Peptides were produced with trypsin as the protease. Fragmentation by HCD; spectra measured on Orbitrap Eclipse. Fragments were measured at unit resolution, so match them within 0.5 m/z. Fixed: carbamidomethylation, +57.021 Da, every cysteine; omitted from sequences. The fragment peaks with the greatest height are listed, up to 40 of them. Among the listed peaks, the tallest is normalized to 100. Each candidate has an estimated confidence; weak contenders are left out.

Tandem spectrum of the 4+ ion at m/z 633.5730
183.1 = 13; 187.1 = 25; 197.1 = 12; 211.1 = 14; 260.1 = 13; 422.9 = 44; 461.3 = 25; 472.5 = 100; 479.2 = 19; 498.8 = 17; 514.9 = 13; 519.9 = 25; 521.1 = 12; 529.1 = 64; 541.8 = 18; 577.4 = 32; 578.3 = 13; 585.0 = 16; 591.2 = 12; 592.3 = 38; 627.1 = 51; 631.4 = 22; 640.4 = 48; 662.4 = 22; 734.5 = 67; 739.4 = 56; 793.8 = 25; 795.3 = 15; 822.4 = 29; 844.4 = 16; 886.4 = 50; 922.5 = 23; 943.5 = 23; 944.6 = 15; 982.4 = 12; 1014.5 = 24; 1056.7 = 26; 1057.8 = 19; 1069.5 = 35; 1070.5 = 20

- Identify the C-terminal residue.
  K, lysine.

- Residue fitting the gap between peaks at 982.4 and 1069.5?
  The spacing comes out at 87.1. That corresponds to serine (S), residue mass 87.0.

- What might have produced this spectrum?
  SHHLQLQVIPVPLSCCATDDIK 0.99

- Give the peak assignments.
  197.1: a2
260.1: y2
422.9: b7++
472.5: b8++
529.1: b9++
577.4: b10++
591.2: y5
627.1: b11++
631.4: y11-H2O++
640.4: y11++
662.4: y6
795.3: y14++
822.4: y7
844.4: b7 or y15++
943.5: b8
944.6: b8 13C
982.4: y8
1056.7: b9
1057.8: b9 13C
1069.5: y9
1070.5: y9 13C